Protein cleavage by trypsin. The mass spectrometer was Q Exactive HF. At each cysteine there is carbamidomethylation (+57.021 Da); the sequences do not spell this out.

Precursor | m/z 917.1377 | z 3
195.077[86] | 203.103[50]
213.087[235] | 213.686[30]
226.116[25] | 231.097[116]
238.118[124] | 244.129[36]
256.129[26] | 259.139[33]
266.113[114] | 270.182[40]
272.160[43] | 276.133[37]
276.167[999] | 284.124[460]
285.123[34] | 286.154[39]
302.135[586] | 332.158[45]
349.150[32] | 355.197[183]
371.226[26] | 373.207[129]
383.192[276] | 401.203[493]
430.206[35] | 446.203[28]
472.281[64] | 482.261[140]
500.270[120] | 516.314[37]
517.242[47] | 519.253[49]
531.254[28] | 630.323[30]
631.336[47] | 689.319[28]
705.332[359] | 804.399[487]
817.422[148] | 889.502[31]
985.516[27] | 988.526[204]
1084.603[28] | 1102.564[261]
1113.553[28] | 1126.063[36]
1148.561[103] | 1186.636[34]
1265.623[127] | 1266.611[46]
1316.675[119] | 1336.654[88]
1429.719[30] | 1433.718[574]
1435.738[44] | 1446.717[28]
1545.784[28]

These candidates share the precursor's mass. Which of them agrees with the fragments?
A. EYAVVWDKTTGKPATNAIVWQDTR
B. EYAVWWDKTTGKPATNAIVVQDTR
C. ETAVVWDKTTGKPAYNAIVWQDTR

C, which is ETAVVWDKTTGKPAYNAIVWQDTR. b and y ions matched to peaks: 6 for A, 2 for B and 14 for C.

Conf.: 99%
Matched peaks:
203.103,a2
213.087,b2-H2O
231.097,b2
244.129,DK internal
259.139,y2-NH3
270.182,AVV internal
272.160,TAV internal
276.167,y2
284.124,b3-H2O
286.154,VW internal
302.135,b3
332.158,PAY internal
349.150,AYN internal
371.226,TAVV internal
373.207,a4
383.192,b4-H2O
401.203,b4
430.206,WDK internal
446.203,PAYN internal
482.261,b5-H2O
500.270,b5
517.242,PAYNA internal
519.253,y4
531.254,WDKT internal
630.323,PAYNAI internal
705.332,y5
804.399,y6
988.526,y8
1102.564,y9
1113.553,b10-H2O
1265.623,y10
1316.675,b12
1336.654,y11
1433.718,y12